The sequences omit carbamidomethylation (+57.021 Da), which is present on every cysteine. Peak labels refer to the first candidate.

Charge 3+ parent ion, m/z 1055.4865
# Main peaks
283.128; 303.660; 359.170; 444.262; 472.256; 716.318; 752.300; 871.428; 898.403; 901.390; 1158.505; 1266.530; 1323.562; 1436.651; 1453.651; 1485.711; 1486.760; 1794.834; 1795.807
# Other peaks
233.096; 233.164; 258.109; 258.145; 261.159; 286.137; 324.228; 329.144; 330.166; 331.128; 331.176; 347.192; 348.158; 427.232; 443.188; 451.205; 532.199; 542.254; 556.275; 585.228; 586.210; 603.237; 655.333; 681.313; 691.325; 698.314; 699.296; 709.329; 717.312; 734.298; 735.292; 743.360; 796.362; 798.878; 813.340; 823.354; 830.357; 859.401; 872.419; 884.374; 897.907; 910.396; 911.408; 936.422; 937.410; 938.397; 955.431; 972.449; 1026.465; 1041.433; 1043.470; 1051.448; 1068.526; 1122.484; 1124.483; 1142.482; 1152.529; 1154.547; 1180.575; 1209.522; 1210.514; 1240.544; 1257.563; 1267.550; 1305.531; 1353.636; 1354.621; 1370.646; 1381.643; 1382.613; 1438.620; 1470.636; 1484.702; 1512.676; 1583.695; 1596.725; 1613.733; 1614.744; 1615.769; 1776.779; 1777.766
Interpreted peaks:
* 359.170 = internal PNF
* 1323.562 = y13
* 1794.834 = y17
* 752.300 = y6
* 1158.505 = b12
* 283.128 = y2
* 716.318 = b7
* 1436.651 = y14
* 1266.530 = y12
* 901.390 = b9
* 898.403 = y17²⁺ M+1
* 472.256 = internal LPNF
* 884.374 = b9-NH3
* 1051.448 = y9
* 603.237 = b6
* 972.449 = b10
* 1257.563 = b13
* 1122.484 = y10
* 1777.766 = y17-NH3
* 1370.646 = b14
* 1305.531 = y13-H2O
* 1583.695 = y15
* 936.422 = y8
* 699.296 = b7-NH3
* 897.907 = y17²⁺
* 585.228 = b6-H2O
* 1240.544 = b13-NH3
* 1043.470 = b11
* 286.137 = internal ADV
* 586.210 = b6-NH3
* 1353.636 = b14-NH3
* 258.109 = internal AAD
* 261.159 = internal FL
* 233.164 = internal FL-CO
* 1776.779 = y17-H2O
* 532.199 = b5
* 698.314 = b7-H2O
* 813.340 = b8-NH3
* 1209.522 = y11
* 329.144 = internal AAAD
* 830.357 = b8
* 233.096 = internal MT
* 734.298 = y6-H2O
Suggested sequence: NSSQDAINAAADVLPNFLGGSADLAHSNMTY
Chance of being right: 99%
Intensity explained: 56%
Protein match: Transketolase (tkt, Q8DW01)
Residues: 355-385
Protein's organism: Streptococcus mutans
Neutral mass: 3163.438 Da
Stretches of unproven order: N1-D5, P15-N16, L24-A25, H26-M29, T30-Y31

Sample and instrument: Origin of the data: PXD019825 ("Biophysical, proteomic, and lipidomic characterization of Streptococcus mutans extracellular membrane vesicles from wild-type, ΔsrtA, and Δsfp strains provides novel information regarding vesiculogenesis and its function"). The analysed material came from Streptococcus mutans serotype C. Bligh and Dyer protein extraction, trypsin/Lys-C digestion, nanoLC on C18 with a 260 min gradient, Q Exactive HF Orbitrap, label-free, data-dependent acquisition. Conditions of this sample: material: cytoplasmic membrane; medium: Terleckyj defined medium; genotype: wild type. Protease for the digest: trypsin. Instrument | Q Exactive HF.